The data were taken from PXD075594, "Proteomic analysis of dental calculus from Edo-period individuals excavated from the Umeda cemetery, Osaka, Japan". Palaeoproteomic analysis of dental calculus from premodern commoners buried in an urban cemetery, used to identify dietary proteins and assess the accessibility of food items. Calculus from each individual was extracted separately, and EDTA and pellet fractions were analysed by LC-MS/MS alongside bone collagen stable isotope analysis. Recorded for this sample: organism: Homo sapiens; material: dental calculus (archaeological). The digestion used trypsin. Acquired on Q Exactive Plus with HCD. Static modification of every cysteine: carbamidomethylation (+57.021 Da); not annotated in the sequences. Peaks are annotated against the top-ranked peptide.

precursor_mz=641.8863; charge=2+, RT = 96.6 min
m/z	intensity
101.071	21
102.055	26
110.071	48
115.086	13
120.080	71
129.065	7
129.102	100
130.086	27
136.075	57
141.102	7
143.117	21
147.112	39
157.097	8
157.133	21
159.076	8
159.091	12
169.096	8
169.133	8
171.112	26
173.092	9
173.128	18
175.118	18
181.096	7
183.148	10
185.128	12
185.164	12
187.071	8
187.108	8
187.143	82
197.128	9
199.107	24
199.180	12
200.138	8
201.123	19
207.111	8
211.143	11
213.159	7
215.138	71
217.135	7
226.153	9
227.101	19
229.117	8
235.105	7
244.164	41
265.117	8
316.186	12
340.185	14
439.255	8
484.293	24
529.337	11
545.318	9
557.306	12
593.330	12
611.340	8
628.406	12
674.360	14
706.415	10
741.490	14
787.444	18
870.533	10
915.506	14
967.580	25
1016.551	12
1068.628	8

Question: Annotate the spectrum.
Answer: y1 +K = 147.112; y2 +P = 244.164; y5 +ATL = 529.337; y6 +V = 628.406; y7 +L = 741.490; y8 +E = 870.533; y9 +P = 967.580; y9 2+ = 484.293; y10 +T = 1068.628; b2 +TL = 215.138; b3 +T = 316.186; y1-H2O = 129.102; y1-NH3 = 130.086; y2-H2O = 226.153; b2-H2O = 197.128; a2 = 187.143; int PEL = 340.185; int PELV = 439.255; int PELVAT = 611.340; immonium E = 102.055

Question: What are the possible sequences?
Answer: TLTPELVATLPK
Reliability: secure